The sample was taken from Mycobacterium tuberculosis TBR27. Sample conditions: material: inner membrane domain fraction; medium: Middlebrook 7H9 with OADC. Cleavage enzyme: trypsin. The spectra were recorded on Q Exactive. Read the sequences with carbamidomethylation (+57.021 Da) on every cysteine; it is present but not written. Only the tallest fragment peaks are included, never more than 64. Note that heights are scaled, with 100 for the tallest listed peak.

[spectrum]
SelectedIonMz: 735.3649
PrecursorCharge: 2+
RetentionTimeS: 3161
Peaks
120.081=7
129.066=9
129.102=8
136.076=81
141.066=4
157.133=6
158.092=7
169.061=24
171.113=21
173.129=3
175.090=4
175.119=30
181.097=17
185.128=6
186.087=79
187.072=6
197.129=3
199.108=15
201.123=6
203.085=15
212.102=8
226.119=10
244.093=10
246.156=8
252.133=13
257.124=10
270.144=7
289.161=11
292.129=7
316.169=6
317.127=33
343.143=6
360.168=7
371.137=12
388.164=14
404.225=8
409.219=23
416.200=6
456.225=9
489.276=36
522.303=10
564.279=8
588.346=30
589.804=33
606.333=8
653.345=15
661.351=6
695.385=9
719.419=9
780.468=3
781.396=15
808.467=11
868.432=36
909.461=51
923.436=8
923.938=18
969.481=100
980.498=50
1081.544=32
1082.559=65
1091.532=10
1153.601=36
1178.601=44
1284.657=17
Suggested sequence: GQMAITSQMIYAR
Conf.: 99%
Modifications: none | Formula: C62H104N18O19S2 | Calculated mass: 1468.7167 Da | Error: -1.0 ppm | Bonds covered: 11 of 12 | From protein: Type II NADH:quinone oxidoreductase NdhA (ndhA, P95200) | Location: 429-441
Fragment annotation:
- Y immonium, 136.076
- int AI-CO, 157.133
- a2, 158.092
- b2-NH3, 169.061
- int MA-CO, 175.090
- y1, 175.119
- int AI, 185.128
- b2, 186.087
- int MA, 203.085
- y2, 246.156
- int MAI, 316.169
- b3, 317.127
- a4, 360.168
- b4-NH3, 371.137
- b4, 388.164
- y3, 409.219
- y4, 522.303
- y5, 653.345
- y6, 781.396
- y7, 868.432
- y8, 969.481
- y9, 1082.559
- y10, 1153.601